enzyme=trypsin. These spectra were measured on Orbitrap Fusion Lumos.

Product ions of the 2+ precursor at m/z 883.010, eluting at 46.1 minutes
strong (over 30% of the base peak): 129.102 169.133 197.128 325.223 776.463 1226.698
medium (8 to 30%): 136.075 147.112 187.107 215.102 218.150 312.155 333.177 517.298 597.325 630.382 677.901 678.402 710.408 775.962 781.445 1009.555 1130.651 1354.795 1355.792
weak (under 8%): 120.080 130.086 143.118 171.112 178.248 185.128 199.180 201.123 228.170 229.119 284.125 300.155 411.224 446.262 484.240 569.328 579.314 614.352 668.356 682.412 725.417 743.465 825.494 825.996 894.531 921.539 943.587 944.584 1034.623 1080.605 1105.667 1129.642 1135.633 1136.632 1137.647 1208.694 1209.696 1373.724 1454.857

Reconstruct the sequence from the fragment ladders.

The precursor sits at m/z 883.010 with charge 2+, so the neutral mass is 1764.005 Da.

The y-ion series, read from the C-terminus, with a start of 19.018 (water plus a proton):
y1 147.112: +128.094 = K
y2 218.150: +71.038 = A
y3 333.177: +115.027 = a gap consistent with D
y4 446.262: +113.085 = L/I
y5 517.298: +71.036 = A
y6 630.382: +113.084 = L/I
y7 743.465: +113.083 = L/I
y9 943.587: +200.122 = a gap that fits L/I + S, or T + V (order open)
y11 1129.642: +186.055 = a gap that fits A + D, or E + G (order open)
y12 1226.698: +97.056 = P
y13 1354.795: +128.097 = K
From the last y ion to the intact peptide (MH+): 410.22 = an unread stretch

Starting from a proton (1.007), the b series reads from the N-terminus:
b2 215.102: +214.095 = a gap that fits D + V (order open)
b3 312.155: +97.053 = P
b4 411.224: +99.069 = V
b? 1135.633: +724.409 = an unread stretch

These singly charged ions give only part of the sequence: {214.095}PVKP{186.055}{200.122}LLAL{115.027}AK. Mass does not tell L from I, so L stands for either.

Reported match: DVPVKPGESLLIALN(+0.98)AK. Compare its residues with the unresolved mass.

214.095: DV, 214.095 by calculation
186.055: GE, 186.064 by calculation
200.122: SL, 200.116 by calculation
115.027: N(+0.98), 115.027 by calculation
Whole peptide: calculated 1764.003 Da, measured 1764.005.

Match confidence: very strong
Peak assignments: 147.11 -> y1 | 218.15 -> y2 | 333.18 -> y3 | 446.26 -> y4 | 517.30 -> y5 | 630.38 -> y6 | 743.47 -> y7 | 943.59 -> y9 | 1129.64 -> y11 | 1226.70 -> y12 | 1354.80 -> y13 | 677.90 -> y13++ | 775.96 -> y15++ | 825.49 -> y16++ | 215.10 -> b2 | 312.16 -> b3 | 411.22 -> b4 | 1135.63 -> b11 | 129.10 -> y1-H2O | 130.09 -> y1-NH3 | 201.12 -> y2-NH3 | 1208.69 -> y12-H2O | 187.11 -> a2 | 169.13 -> VP-CO internal | 185.13 -> IA internal | 197.13 -> VP internal | 228.17 -> VK internal | 229.12 -> LN(+0.98) internal | 284.13 -> PGE internal | 300.16 -> ALN(+0.98) internal | 325.22 -> PVK internal | 484.24 -> PGESL internal | 597.33 -> PGESLL internal | 678.40 -> y13++ isotope | 776.46 -> y15++ isotope | 1136.63 -> b11 isotope | 1209.70 -> y12-H2O isotope | 1355.79 -> y13 isotope